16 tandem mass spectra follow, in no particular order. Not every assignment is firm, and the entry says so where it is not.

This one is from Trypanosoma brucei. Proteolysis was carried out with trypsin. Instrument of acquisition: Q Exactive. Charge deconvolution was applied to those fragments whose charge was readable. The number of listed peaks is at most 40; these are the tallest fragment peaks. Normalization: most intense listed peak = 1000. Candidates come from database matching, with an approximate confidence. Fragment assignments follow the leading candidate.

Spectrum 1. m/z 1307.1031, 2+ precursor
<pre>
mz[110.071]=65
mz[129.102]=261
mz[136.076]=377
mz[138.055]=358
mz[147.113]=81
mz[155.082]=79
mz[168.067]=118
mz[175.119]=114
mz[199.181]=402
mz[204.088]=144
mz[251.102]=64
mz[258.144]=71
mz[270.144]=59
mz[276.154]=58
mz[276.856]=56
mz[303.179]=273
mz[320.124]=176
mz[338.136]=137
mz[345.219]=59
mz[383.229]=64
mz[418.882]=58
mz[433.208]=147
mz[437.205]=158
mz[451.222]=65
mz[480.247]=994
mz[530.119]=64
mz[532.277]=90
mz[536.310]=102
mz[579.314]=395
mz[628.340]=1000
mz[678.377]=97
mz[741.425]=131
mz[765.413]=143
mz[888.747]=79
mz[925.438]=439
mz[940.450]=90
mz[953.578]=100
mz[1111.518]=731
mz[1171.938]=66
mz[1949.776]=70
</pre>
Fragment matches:
y1: 147.113
y2: 276.154
y4: 480.247
y5: 579.314
y6: 678.377
y7: 765.413
y8: 925.438
y9: 1111.518
y1-H2O: 129.102
y2-H2O: 258.144
b4-H2O: 383.229
a2: 199.181
int SY: 251.102
int SSY-H2O: 320.124
int SSY: 338.136
int VGFE: 433.208
int SSYV: 437.205
Y immonium: 136.076
Sequence: ILSSYVDEDDYTVWC[Carbamidomethyl]SVVGFEK selected as M+2, probability 90%
Modifications: carbamidomethylation on C15
Bonds covered: 8 of 21
Species: Trypanosoma brucei
Observed mass: 2612.192 Da (M+2 peak)
Residues whose order the peaks leave open: I1-V13, G19-F20

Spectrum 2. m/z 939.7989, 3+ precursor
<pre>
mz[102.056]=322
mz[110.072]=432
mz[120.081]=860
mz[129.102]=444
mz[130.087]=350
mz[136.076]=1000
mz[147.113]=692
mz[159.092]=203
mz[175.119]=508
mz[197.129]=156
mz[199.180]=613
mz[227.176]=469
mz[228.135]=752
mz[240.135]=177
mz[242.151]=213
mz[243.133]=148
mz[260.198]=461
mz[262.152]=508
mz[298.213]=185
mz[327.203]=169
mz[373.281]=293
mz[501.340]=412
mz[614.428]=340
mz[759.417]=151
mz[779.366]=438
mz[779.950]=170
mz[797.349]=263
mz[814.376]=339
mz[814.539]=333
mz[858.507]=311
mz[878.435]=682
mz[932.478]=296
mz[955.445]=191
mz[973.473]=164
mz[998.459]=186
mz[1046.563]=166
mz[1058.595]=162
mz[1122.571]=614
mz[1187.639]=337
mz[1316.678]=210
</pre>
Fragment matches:
y1: 147.113
y2: 260.198
y3: 373.281
y4: 501.340
y5: 614.428
y7: 814.539
y9: 1058.595
y10: 1187.639
y11: 1316.678
b2: 228.135
b3: 327.203
b7: 814.376
b9: 998.459
y1-H2O: 129.102
y1-NH3: 130.087
b7-NH3: 797.349
int LI-CO: 199.180
int LI: 227.176
int PAA: 240.135
int IQ: 242.151
E immonium: 102.056
Y immonium: 136.076
W immonium: 159.092
Sequence: INVN[Deamidated]GEWPSPAAYTEEDESLIQLIK, probability 95%
Modifications: deamidation on N4
Bonds covered: 13 of 24
Species: Trypanosoma brucei
Observed mass: 2816.375 Da
Residues whose order the peaks leave open: I1-N2, N4-W7, P8-S9, P10-T14, D17-E18, S19-L20

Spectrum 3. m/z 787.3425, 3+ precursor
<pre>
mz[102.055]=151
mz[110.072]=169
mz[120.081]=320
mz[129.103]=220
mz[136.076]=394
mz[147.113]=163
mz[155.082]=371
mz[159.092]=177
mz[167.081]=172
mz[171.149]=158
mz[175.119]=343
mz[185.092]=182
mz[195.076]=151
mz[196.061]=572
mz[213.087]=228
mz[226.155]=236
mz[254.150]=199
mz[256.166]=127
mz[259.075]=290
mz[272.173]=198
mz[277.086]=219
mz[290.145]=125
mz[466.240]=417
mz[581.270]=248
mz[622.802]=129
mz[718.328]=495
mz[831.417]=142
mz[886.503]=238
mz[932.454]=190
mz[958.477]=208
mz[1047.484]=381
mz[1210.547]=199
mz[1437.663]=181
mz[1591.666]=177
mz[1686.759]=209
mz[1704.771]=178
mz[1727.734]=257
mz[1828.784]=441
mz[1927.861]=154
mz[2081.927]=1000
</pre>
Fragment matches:
y1: 175.119
y4: 466.240
y5: 581.270
y6: 718.328
y7: 831.417
y8: 932.454
y9: 1047.484
y10: 1210.547
y14: 1727.734
y15: 1828.784
y16: 1927.861
y18: 2081.927
b2: 277.086
b2-CH4SO: 213.087
b2-H2O: 259.075
a1: 102.055
int PG: 155.082
int PGV: 254.150
H immonium: 110.072
Y immonium: 136.076
Sequence: EM[Oxidation]PGVTC[Carbamidomethyl]EDLYDTLHDAGYR selected as M+2, probability 99%
Modifications: oxidation on M2 and carbamidomethylation on C7
Bonds covered: 12 of 19
Species: Trypanosoma brucei
Observed mass: 2359.006 Da (M+2 peak)
Residues whose order the peaks leave open: E1-M2, P3-G4, C7-L10, A17-Y19

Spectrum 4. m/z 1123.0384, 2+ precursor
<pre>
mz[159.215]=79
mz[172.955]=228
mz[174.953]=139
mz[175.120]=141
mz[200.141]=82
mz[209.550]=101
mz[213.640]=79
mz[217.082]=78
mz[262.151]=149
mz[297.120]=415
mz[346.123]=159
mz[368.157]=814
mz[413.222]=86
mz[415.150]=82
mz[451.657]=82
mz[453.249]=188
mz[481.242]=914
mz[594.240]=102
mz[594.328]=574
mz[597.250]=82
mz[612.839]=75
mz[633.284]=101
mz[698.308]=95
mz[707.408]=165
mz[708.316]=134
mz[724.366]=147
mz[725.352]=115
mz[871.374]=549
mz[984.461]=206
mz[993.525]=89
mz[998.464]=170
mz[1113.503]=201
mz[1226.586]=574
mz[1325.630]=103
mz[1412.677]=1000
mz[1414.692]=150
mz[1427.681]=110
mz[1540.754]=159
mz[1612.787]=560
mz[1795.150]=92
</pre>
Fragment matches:
y1: 175.120
y5: 708.316
y6: 871.374
y7: 984.461
y8: 1113.503
y9: 1226.586
y11: 1412.677
y13: 1612.787
b2: 217.082
b3: 346.123
b6: 633.284
b4-H2O: 415.150
Sequence: TDESTVTVSVLEIYC[Carbamidomethyl]EMIR, probability 99%
Modifications: carbamidomethylation on C15
Bonds covered: 10 of 18
Species: Trypanosoma brucei
Observed mass: 2244.062 Da
Cleavage: one end was not made by the enzyme
Residues whose order the peaks leave open: T1-D2, S4-V6, T7-V8, S9-V10, C15-I18

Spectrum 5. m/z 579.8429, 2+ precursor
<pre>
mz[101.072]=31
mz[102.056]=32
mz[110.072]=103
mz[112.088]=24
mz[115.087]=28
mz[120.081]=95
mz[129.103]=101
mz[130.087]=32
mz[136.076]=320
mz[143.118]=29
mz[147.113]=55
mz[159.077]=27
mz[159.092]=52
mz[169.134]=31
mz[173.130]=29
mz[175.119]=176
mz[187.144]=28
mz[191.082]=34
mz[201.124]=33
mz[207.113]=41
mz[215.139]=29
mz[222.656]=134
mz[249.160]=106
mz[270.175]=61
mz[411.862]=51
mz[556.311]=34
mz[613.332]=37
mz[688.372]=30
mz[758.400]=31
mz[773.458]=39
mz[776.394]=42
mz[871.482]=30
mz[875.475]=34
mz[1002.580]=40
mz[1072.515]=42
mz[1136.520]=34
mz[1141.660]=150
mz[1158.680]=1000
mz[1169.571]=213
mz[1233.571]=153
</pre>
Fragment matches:
y1: 175.119
y9: 1002.580
b7: 758.400
b8: 871.482
p: 1158.680
R-NH3 immonium: 112.088
Sequence: RNTLAAMLIR, probability 85%; or something else, probability 15%
Modifications: none
Bonds covered: 4 of 9
Species: Escherichia coli
Observed mass: 1157.671 Da
Cleavage: one end was not made by the enzyme
Residues whose order the peaks leave open: N2-M7

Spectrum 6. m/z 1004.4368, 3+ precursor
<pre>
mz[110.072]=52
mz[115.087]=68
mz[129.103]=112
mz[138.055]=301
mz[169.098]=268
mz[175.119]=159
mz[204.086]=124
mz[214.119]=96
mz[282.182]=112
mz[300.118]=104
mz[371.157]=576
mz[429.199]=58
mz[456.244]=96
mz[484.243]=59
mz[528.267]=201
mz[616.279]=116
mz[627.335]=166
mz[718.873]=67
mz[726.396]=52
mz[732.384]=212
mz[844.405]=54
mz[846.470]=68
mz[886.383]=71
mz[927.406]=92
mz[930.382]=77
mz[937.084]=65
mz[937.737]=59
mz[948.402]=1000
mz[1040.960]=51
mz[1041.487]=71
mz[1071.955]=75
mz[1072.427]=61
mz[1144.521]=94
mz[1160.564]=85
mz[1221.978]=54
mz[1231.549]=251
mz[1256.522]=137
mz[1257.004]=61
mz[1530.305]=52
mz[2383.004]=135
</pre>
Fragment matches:
y1: 175.119
y7: 948.402
y9: 1144.521
y10: 1231.549
y10^2: 616.279
y16^2: 927.406
y19^2: 1071.955
y25^3: 937.084
b3: 300.118
b4: 371.157
b5: 484.243
y7-H2O: 930.382
y21-NH3: 2383.004
a5: 456.244
int PA: 169.098
int PAI: 282.182
H immonium: 110.072
Sequence: DSPAIQQESSDFATTSDSPVPC[Carbamidomethyl]HYSQ[Deamidated]R, probability 85%; or something else, probability 15%
Modifications: carbamidomethylation on C22 and deamidation on Q26
Bonds covered: 10 of 26
Species: Trypanosoma brucei
Observed mass: 3010.289 Da
Residues whose order the peaks leave open: D1-S2, Q6-E8, S9-D11, F12-D17, P19-V20, P21-Q26

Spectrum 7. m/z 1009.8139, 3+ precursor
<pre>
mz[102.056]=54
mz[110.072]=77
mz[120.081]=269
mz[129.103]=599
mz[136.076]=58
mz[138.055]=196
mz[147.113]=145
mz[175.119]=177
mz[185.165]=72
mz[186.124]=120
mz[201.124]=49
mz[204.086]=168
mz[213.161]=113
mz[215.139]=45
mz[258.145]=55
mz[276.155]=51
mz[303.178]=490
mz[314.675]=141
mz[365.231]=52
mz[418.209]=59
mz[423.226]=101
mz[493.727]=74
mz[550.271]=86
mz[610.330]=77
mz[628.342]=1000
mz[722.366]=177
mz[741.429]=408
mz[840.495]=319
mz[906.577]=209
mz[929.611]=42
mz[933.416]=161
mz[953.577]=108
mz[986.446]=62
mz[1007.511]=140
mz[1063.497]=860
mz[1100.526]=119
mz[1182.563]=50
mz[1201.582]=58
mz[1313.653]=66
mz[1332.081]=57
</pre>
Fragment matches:
y1: 147.113
y2: 276.155
y3: 423.226
y6: 722.366
y9: 1063.497
b3: 365.231
b8: 986.446
b8^2: 493.727
b9^2: 550.271
b11: 1313.653
y1-H2O: 129.103
y2-H2O: 258.145
b10-H2O: 1182.563
E immonium: 102.056
H immonium: 110.072
F immonium: 120.081
Sequence: KVHNEFC[Carbamidomethyl]AITLSFDDGKPEDEGLFEK selected as M+2, probability 90%
Modifications: carbamidomethylation on C7
Bonds covered: 9 of 25
Observed mass: 3026.420 Da (M+2 peak)
Residues whose order the peaks leave open: K1-H3, N4-A8, T10-L11, S12-K17, P18-D20, E21-L23

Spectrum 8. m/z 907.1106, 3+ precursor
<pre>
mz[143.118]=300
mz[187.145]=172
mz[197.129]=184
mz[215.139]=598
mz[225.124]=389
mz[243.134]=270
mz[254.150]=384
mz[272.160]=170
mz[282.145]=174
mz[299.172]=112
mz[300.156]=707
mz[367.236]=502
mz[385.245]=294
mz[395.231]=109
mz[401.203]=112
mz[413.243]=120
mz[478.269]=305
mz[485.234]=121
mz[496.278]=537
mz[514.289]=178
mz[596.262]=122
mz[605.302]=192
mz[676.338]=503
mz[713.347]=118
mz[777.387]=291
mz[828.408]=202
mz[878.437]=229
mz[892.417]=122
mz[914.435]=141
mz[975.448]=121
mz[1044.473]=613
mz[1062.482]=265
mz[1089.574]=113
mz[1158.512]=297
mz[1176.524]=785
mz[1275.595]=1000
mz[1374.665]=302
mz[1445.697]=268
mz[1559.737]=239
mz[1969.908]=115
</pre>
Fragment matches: none
Sequence: none found
Observed mass: 2718.310 Da

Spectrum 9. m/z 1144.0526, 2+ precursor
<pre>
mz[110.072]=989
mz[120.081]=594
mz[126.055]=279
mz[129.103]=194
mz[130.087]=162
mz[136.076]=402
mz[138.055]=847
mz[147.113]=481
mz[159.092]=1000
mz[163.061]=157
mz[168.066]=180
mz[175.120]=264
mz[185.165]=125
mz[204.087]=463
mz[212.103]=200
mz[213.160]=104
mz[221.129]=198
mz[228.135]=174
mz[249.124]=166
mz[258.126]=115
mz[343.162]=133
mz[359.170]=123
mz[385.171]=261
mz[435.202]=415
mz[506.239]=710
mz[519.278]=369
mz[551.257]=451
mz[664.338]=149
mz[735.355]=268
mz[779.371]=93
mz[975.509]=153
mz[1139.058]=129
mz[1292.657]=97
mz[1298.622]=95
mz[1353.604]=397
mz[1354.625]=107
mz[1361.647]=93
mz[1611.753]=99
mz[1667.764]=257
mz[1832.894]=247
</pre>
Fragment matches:
y1: 147.113
y5: 519.278
y7: 735.355
y13: 1353.604
y17: 1667.764
b2: 249.124
b3: 435.202
b4: 506.239
y1-H2O: 129.103
y1-NH3: 130.087
a2: 221.129
int LGG: 228.135
int WA: 258.126
F immonium: 120.081
W immonium: 159.092
Sequence: TFWALGGSLGAFDEVTDGESVK selected as M+1, probability 90%
Modifications: none
Bonds covered: 8 of 21
Observed mass: 2286.091 Da (M+1 peak)
Residues whose order the peaks leave open: T1-F2, G6-L9, G10-V15, T16-D17, G18-V21

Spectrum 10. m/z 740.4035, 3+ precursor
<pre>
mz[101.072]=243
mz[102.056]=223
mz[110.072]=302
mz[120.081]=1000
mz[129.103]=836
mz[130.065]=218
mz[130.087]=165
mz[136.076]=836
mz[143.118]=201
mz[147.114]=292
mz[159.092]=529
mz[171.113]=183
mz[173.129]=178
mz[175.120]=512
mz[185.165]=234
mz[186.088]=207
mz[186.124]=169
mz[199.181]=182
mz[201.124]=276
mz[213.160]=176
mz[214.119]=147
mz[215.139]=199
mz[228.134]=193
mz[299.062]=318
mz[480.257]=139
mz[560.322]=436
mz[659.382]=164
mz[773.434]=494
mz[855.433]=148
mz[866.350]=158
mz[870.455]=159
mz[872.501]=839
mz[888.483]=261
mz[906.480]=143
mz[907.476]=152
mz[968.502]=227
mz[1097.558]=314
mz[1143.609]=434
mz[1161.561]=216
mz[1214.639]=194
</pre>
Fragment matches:
y1: 147.114
y4: 560.322
y5: 659.382
y6: 773.434
y7: 872.501
y10: 1143.609
y11: 1214.639
b8: 906.480
y1-H2O: 129.103
y1-NH3: 130.087
b8-H2O: 888.483
H immonium: 110.072
W immonium: 159.092
b8 isotope: 907.476
Sequence: WPHILATSVAN[Deamidated]GVVNVWNLK, probability 90%
Modifications: deamidation on N11
Bonds covered: 8 of 19
Species: Trypanosoma brucei
Observed mass: 2218.189 Da
Residues whose order the peaks leave open: W1-S8, N11-V13, W17-L19

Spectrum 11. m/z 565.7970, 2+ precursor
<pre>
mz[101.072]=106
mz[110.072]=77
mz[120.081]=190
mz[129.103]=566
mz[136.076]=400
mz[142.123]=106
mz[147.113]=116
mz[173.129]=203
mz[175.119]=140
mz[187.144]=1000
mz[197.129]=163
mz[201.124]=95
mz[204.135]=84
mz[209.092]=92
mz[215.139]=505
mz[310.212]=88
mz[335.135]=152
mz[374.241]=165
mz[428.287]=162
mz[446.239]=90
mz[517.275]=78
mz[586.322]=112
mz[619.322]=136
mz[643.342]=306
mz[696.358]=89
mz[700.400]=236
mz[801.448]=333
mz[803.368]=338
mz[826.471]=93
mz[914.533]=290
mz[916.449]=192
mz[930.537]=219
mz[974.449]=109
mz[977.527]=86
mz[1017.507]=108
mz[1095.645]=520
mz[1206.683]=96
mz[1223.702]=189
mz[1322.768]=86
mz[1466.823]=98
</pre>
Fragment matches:
y1: 147.113
y2: 204.135
y4: 374.241
y6: 586.322
y7: 643.342
y8: 803.368
y9: 916.449
y10: 1017.507
b2: 215.139
y1-H2O: 129.103
b2-H2O: 197.129
b3-H2O: 310.212
a2: 187.144
Sequence: ITLC[Carbamidomethyl]GPN[Deamidated]GIGK, probability 98%
Modifications: carbamidomethylation on C4 and deamidation on N7
Bonds covered: 8 of 10
Species: Trypanosoma brucei
Observed mass: 1129.579 Da
Residues whose order the peaks leave open: P6-N7, G8-I9

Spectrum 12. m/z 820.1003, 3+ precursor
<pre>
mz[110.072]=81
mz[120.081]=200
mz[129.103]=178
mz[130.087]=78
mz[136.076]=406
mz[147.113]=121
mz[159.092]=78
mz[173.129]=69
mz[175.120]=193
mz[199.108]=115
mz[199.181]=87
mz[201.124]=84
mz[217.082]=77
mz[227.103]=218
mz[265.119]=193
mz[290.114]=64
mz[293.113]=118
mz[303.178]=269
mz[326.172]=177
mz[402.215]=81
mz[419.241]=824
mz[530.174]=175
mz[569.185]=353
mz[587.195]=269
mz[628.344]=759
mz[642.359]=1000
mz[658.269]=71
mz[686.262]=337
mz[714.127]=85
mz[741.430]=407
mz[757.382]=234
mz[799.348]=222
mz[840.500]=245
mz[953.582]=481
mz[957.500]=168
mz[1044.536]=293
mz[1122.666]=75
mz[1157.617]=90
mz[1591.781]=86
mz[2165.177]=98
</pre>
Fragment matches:
y1: 175.120
y5: 642.359
y6: 757.382
y8: 957.500
y9: 1044.536
y10: 1157.617
y19: 2165.177
b2: 293.113
a2: 265.119
int PEV: 326.172
Y immonium: 136.076
Sequence: YEPEVILNKDVISSLDPEQLR selected as M+1, probability 90%
Modifications: none
Bonds covered: 7 of 20
Species: Trypanosoma brucei
Observed mass: 2457.279 Da (M+1 peak)
Residues whose order the peaks leave open: Y1-E2, P3-V11, S14-L15, P17-L20

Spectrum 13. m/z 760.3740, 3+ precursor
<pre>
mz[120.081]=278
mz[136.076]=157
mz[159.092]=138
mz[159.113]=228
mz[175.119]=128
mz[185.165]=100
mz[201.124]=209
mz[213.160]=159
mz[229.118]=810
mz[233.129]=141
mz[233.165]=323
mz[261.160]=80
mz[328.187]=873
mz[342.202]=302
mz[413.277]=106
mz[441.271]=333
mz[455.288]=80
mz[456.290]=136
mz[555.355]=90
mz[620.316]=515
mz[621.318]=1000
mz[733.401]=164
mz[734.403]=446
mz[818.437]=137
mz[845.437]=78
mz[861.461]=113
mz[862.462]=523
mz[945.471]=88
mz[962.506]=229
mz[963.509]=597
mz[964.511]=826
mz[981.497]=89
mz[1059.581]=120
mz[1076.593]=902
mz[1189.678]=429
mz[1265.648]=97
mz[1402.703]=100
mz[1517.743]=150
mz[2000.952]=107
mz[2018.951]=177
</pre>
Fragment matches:
y3^2: 159.113
y8: 818.437
y9: 981.497
y12: 1265.648
y13: 1402.703
y17^2: 945.471
y18: 2018.951
b2: 261.160
y18-H2O: 2000.952
a2: 233.165
F immonium: 120.081
Y immonium: 136.076
Sequence: FIELC[Carbamidomethyl]DVHGNLYGTS[Formyl]IDAVK, probability 15%; or FIELC[Carbamidomethyl]DVHGNLYGT[Formyl]SIDAVK, probability 10%; or FIELC[Carbamidomethyl]DVHGNLYGTSIDAVK[Formyl], probability 10%; or something else, probability 65%
Observed mass: 2278.100 Da

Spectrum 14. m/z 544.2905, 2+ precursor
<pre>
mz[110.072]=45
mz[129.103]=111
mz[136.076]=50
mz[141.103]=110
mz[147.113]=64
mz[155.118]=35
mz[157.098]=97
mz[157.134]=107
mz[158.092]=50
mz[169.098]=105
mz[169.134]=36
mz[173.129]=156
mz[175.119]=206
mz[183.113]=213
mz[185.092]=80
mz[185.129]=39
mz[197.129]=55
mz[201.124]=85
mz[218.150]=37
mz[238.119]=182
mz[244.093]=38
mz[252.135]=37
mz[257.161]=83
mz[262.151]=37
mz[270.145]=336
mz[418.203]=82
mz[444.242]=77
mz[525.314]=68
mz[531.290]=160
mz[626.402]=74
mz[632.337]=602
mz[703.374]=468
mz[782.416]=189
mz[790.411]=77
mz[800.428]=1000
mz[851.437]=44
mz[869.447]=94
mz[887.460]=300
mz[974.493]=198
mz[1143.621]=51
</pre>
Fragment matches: none
Sequence: no confident match
Observed mass: 1086.566 Da

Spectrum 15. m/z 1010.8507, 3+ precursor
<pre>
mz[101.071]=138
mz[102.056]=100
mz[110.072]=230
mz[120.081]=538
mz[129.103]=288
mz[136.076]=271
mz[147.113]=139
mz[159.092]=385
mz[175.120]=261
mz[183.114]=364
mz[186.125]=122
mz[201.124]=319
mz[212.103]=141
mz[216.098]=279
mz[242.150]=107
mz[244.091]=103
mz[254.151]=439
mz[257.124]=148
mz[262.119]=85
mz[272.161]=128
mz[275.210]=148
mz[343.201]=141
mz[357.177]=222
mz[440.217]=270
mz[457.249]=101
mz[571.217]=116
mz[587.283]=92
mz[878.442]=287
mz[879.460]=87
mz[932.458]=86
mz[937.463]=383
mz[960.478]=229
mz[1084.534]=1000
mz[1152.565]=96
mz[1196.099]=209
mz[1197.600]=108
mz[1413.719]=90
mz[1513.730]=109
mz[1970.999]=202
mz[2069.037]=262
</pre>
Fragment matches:
y1: 147.113
y2: 275.210
y8: 937.463
y9: 1084.534
y10: 1197.600
y13: 1513.730
y18: 2069.037
b2: 201.124
b3: 272.161
b4: 343.201
b5: 457.249
b9: 960.478
y1-H2O: 129.103
b2-H2O: 183.114
b3-H2O: 254.151
b5-NH3: 440.217
b6-NH3: 587.283
int SQ: 216.098
int QL: 242.150
int NE: 244.091
int AAN: 257.124
int NF: 262.119
int NEI: 357.177
Q immonium: 101.071
E immonium: 102.056
F immonium: 120.081
Sequence: LSAANFNEIVSQLQTNTIFSSDEMLKK selected as M+2, probability 75%; or LSAANFNEIVSQLQTN[Deamidated]TIFSSDEMLKK selected as M+1, probability 10%; or something else, probability 15%
Species: Trypanosoma brucei
Observed mass: 3029.530 Da (M+2 peak)

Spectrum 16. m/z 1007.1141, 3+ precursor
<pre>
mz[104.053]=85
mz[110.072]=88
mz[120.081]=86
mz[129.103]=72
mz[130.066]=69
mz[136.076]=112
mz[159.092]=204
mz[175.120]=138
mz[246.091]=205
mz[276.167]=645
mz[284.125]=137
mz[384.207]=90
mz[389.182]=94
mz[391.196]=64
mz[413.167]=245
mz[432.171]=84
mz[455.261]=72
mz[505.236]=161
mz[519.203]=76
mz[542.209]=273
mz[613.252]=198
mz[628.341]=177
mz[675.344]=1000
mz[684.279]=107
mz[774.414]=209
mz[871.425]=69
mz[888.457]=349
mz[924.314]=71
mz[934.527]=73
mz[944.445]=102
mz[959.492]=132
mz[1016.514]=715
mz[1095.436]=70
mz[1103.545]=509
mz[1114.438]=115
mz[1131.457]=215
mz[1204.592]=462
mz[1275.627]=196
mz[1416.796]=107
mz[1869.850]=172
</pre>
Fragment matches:
y1: 175.120
y2: 276.167
y3: 391.196
y4: 505.236
y6: 675.344
y7: 774.414
y8: 888.457
y9: 959.492
y10: 1016.514
y11: 1103.545
y12: 1204.592
y13: 1275.627
y19^2: 944.445
b2: 246.091
b3: 432.171
b4: 519.203
b9: 1131.457
y8-NH3: 871.425
y19-H2O: 1869.850
b9-NH3: 1114.438
int PGE: 284.125
int PGEE: 413.167
int PGEEE: 542.209
int PGEEEA: 613.252
M immonium: 104.053
F immonium: 120.081
Y immonium: 136.076
W immonium: 159.092
Sequence: MNWSSTFNYPGEEEAATSGANVGLNDTR selected as M+1, probability 99%
Modifications: none
Bonds covered: 16 of 27
Species: Trypanosoma brucei
Observed mass: 3018.320 Da (M+1 peak)
Residues whose order the peaks leave open: M1-N2, S5-Y9, P10-A15, G23-L24